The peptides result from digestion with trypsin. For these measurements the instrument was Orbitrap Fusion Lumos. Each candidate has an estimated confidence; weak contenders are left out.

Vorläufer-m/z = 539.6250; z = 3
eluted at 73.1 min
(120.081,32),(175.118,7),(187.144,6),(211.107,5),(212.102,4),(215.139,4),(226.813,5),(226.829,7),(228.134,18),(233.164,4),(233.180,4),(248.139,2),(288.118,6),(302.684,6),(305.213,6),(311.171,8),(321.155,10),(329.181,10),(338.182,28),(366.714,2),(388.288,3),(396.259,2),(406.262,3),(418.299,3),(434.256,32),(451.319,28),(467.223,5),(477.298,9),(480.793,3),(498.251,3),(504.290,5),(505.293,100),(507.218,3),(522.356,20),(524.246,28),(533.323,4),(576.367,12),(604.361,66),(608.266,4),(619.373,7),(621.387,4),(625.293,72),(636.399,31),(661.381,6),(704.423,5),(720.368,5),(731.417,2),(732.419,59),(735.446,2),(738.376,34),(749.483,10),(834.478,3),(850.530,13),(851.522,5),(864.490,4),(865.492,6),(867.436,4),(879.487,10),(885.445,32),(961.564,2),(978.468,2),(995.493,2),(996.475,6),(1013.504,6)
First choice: (tmtpro)-EAVQFLTGEYR
Confidence: confident
Theoretical neutral mass: 1615.8531 Da | Share of listed intensity explained: 74% | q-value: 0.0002 | Precursor neutral mass: 1615.853 Da
Identified fragments: 120.08 (imm. F); 175.12 (y1); 187.14 (int. LT-CO); 215.14 (int. LT); 228.13 (int. VQ); 288.12 (int. TGE); 305.21 (cleaved tag); 321.16 (y2-NH3); 338.18 (y2); 406.26 (a1); 434.26 (b1); 467.22 (y3); 477.30 (a2); 498.25 (y8-H2O++); 505.29 (b2); 507.22 (y4-NH3); 524.25 (y4); 576.37 (a3); 604.36 (b3); 608.27 (y5-NH3); 625.29 (y5); 704.42 (a4); 720.37 (y6-H2O); 732.42 (b4); 738.38 (y6); 867.44 (y7-H2O); 879.49 (b5); 885.45 (y7); 995.49 (y8-H2O); 996.48 (y8-NH3); 1013.50 (y8)